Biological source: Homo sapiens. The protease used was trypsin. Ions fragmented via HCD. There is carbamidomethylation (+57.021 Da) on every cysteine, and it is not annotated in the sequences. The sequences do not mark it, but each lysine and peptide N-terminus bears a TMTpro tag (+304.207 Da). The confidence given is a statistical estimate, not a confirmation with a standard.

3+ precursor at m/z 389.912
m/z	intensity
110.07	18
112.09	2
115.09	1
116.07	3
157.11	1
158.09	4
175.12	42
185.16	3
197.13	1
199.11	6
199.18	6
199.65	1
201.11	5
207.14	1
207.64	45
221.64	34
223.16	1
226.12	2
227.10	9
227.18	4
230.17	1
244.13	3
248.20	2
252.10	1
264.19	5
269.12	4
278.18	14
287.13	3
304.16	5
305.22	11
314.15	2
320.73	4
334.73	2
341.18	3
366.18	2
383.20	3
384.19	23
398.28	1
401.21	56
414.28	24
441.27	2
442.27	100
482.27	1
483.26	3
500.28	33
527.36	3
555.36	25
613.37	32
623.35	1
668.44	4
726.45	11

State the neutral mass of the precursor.
Multiplying (m/z − 1.00728) by 3 gives a neutral mass of 1166.714 Da.

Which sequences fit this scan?
HLLVPER
Confidence: firm, 99%
Competing matches: n/a

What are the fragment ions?
110.07: Imm-H; 112.09: Imm-R-NH3; 157.11: y1-H2O+; 158.09: y1-NH3+; 175.12: y1+; 197.13: int. VP; 199.11: int. PE-CO; 199.18: int. LL-CO; 201.11: y3++; 221.64: b1++; 227.10: int. PE; 227.18: int. LL; 278.18: b2++; 287.13: y2-NH3+; 304.16: y2+; 305.22: tag ion; 334.73: b3++; 383.20: y3-H2O+; 384.19: y3-NH3+; 401.21: y3+; 414.28: a1+; 442.27: b1+; 482.27: y4-H2O+; 483.26: y4-NH3+; 500.28: y4+; 527.36: a2+; 555.36: b2+; 613.37: y5+; 668.44: b3+; 726.45: y6+

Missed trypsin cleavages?
None.

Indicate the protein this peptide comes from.
Nuclear pore complex protein Nup214 (NUP214, P35658), residues 848 to 854.